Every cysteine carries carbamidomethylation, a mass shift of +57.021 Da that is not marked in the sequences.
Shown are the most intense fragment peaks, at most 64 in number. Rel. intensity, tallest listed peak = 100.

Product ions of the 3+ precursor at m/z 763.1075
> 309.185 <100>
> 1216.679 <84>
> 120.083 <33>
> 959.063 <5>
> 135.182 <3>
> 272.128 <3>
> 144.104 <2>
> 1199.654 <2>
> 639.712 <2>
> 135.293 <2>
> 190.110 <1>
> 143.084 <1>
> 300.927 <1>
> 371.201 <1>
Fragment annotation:
m/z 959.06: y18²⁺
m/z 143.08: b2 +AA
m/z 272.13: b3 +E
Potential peptides:
1) AAEVPIIVAVNKVDKPGANPER 0.60
Neutral mass: 2286.301 Da

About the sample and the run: Experimental condition: material: bacterial cells; medium: meat simulation medium; time: exponential growth phase. Proteins were digested with trypsin. Spectra were acquired by HCD fragmentation; the instrument was Q Exactive HF-X.